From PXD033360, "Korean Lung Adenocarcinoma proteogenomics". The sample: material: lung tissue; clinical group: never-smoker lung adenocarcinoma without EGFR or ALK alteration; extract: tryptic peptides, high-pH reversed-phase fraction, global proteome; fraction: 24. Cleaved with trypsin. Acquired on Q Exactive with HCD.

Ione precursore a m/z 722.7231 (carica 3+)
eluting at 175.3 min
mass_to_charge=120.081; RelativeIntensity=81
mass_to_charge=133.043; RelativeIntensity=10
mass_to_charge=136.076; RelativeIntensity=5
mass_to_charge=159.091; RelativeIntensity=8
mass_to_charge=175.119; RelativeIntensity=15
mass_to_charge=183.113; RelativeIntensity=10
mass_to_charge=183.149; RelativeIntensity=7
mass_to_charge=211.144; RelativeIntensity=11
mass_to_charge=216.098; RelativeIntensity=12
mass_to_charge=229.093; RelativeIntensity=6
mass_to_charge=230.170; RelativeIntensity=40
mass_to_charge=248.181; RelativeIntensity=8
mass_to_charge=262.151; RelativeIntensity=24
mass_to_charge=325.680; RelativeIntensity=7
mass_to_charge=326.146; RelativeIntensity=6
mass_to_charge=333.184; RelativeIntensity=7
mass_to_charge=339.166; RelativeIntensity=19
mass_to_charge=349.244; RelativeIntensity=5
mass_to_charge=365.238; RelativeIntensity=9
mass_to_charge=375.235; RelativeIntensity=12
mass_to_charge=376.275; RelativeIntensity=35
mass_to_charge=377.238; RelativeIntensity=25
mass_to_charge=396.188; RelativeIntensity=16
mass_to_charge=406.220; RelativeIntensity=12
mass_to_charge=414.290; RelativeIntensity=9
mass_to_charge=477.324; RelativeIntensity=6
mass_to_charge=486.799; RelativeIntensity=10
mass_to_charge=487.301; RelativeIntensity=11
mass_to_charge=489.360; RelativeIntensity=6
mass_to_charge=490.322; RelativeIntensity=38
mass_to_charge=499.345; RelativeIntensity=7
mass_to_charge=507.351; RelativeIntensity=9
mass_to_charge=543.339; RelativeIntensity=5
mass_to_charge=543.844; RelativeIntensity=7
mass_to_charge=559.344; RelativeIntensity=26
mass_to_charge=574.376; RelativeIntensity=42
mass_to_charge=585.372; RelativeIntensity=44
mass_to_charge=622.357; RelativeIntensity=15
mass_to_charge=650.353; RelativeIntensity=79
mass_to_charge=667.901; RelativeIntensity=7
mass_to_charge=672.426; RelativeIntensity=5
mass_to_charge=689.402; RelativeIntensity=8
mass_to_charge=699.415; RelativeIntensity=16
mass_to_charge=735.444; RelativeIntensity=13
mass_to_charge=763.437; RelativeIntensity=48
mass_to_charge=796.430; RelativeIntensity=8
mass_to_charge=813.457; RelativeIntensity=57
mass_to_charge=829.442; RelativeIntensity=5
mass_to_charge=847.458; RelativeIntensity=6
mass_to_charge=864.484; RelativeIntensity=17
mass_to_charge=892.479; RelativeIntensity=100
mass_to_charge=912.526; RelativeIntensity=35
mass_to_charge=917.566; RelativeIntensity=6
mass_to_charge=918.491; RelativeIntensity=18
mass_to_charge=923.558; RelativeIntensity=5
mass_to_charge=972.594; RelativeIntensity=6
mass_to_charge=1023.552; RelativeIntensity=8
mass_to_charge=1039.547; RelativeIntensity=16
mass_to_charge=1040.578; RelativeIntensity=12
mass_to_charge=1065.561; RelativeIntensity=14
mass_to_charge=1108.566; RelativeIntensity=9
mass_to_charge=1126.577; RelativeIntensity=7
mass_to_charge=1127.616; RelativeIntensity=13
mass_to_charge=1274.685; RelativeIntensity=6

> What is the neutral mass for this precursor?
2165.147 Da, obtained as 3 × (m/z − 1.00728).

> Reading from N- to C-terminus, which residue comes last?
Arginine [R].

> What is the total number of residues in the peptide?
The peptide is 16 residues long.

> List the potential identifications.
#1 [+229.1629]-FLC[+57.0215]LEFSQVNNPLISR 99%

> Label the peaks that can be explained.
immonium F = 120.081, immonium C(cam) = 133.043, y1 = 175.119, int PL-CO = 183.149, int PL = 211.144, int SQ = 216.098, int NN = 229.093, cleaved tag = 230.170, y2 = 262.151, int NNP = 326.146, a1 = 349.244, y3 = 375.235, b1 = 377.238, b2 = 490.322, y5 = 585.372, a3 = 622.357, b3 = 650.353, y6 = 699.415, a4 = 735.444, b4 = 763.437, y7-NH3 = 796.430, y7 = 813.457, a5 = 864.484, b5 = 892.479, y8 = 912.526, y9-NH3 = 1023.552, b6 = 1039.547, y9 = 1040.578, b7-H2O = 1108.566, b7 = 1126.577, y10 = 1127.616, y11 = 1274.685

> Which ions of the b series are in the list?
b1, b2, b3, b4, b5, b6 and b7.

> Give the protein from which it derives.
2-methoxy-6-polyprenyl-1,4-benzoquinol methylase, mitochondrial (COQ5, Q5HYK3), residues 242 to 257.